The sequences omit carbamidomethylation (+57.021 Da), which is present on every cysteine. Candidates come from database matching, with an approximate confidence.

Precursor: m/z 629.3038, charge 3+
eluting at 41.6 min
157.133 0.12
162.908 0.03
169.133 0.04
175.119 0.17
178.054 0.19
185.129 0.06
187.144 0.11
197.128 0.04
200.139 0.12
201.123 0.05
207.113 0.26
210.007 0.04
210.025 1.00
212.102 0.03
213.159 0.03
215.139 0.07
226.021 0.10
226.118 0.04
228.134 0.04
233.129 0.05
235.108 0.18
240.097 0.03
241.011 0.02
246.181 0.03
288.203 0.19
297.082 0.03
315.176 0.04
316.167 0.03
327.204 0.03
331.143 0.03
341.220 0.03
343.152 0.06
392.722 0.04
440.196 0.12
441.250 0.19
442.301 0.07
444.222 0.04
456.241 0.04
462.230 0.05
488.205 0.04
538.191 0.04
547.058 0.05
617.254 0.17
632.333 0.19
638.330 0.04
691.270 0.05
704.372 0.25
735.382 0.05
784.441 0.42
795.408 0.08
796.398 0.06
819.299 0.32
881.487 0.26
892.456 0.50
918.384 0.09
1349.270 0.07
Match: SDSREDEVSPPMNPVVK
Confidence: 0.90
Formula: C78H128N22O30S; Calculated monoisotopic mass: 1884.8887 Da; Error: +0.4 ppm; Share of listed intensity explained: 24%; Backbone bonds with an ion: 6 of 16; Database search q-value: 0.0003; Precursor neutral mass: 1884.890 Da; Order taken from the database: S1-E7, P11-N13, P14-V15, V16-K17
Peak assignments:
246.181 y2
392.722 y7²⁺
440.196 int. PPMN
441.250 y8²⁺
442.301 y4
638.330 int. PMNPVV
784.441 y7
819.299 b7
881.487 y8
918.384 b8

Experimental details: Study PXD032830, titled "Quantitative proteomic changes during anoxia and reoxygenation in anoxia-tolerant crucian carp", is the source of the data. Sample conditions: organism: Carassius carassius. Digestion: trypsin. The spectra were recorded on Q Exactive.